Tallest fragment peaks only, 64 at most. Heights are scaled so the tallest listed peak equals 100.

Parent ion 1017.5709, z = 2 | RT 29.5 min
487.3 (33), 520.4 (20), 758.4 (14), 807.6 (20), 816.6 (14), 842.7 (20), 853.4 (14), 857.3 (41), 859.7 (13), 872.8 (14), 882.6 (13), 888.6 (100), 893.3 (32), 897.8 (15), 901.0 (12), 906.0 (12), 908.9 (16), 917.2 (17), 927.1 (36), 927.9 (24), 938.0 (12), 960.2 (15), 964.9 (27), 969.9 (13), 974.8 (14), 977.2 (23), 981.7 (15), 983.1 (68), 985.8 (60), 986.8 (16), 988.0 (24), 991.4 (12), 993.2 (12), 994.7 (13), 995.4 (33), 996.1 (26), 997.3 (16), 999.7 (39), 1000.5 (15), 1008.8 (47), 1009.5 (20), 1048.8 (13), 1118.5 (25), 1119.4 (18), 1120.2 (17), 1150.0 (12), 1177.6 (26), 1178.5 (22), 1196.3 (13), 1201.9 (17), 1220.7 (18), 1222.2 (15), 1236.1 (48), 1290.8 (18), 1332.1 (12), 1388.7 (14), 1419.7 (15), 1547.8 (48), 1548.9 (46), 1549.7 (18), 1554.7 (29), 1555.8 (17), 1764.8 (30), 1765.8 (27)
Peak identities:
| m/z | ion |
|---|---|
| 1547.8 | b14 |
| 1008.8 | prec-H2O^2+ |
| 1548.9 | b14 isotope |
| 857.3 | y7 |
| 487.3 | y4 |
| 1764.8 | y16 |
| 1554.7 | y14 |
| 1765.8 | y16 isotope |
| 1177.6 | b11 |
| 1178.5 | b11 isotope |
| 1290.8 | b12 |
| 1555.8 | y14 isotope |
What it could be:
1. LRPIPITASVEIQEPNTR, 90%
Modifications: none; Theoretical neutral mass: 2033.1269 Da; Matched intensity: 25%; Species: Equus caballus; Order not shown by the fragments: L1-R2, P3-I4, P5-E11, Q13-E14, P15-R18

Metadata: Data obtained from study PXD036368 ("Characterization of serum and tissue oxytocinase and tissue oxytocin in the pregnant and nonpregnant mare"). The sample derives from Equus caballus. The study characterizes oxytocinase (LNPEP) and oxytocin (OXT) in mares across reproductive states and tissues. For LC-MS/MS, SDS-PAGE gel bands at the expected molecular weights of LNPEP (about 115-150 kDa) and OXT (about 10-17 kDa) were excised from equine tissue extracts to confirm protein identity. Digestion of the proteins employed trypsin. For these measurements the instrument was Orbitrap Fusion. Fragments were measured at unit resolution, so match them within 0.5 m/z.